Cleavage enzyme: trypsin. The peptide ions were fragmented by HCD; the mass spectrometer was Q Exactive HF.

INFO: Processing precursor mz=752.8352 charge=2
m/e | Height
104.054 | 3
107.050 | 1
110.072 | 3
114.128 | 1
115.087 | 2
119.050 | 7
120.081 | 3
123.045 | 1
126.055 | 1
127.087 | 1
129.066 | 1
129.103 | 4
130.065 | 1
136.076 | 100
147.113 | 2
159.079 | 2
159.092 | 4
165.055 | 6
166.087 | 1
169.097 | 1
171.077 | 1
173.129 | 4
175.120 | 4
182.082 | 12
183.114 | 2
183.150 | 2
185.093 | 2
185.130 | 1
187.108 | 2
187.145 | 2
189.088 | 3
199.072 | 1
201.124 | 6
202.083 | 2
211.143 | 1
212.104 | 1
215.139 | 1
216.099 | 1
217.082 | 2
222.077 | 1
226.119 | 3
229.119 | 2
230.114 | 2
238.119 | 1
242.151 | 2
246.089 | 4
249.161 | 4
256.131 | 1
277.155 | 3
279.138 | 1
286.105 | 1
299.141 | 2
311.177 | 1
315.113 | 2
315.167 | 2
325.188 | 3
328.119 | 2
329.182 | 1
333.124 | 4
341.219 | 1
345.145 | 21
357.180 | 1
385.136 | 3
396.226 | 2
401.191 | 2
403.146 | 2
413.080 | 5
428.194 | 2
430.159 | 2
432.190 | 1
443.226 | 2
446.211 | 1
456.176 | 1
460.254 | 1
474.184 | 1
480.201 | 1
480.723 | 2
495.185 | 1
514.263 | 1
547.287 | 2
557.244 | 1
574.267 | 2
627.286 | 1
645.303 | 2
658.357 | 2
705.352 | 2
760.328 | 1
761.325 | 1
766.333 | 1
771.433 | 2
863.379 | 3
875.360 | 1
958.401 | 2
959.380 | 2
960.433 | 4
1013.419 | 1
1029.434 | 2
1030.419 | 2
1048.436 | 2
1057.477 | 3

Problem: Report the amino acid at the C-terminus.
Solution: That is tyrosine (Y).

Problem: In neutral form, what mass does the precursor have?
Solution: 1503.656 Da [(m/z − 1.00728) × 2].

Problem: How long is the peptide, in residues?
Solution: 13 residues long.

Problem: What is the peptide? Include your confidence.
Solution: MNSLQADDTAIYY
Confidence in the match: secure

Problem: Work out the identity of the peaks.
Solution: 104.054 M immonium, 136.076 Y immonium, 173.129 int. SL-CO, 182.082 y1, 183.114 int. SL-H2O, 185.130 int. AI, 189.088 int. DT-CO, 199.072 int. DT-H2O, 201.124 int. SL, 202.083 int. NS, 217.082 int. DT, 242.151 int. LQ, 246.089 b2, 249.161 int. IY-CO, 277.155 int. IY, 315.113 b3-H2O, 315.167 int. NSL, 329.182 int. SLQ, 333.124 b3, 345.145 y2, 403.146 int. ADDT, 428.194 b4-H2O, 430.159 int. QADD, 443.226 int. NSLQ, 446.211 b4, 557.244 b5-NH3, 574.267 b5, 645.303 b6, 760.328 b7, 875.360 b8, 958.401 b9-H2O, 959.380 b9-NH3, 1029.434 b10-H2O, 1030.419 b10-NH3

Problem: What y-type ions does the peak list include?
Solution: y1 and y2.

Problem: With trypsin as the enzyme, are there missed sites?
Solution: No.

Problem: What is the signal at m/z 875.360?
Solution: m/z 875.360 is labelled b8, which refers to the first 8 residues (MNSLQADD), charge 1+.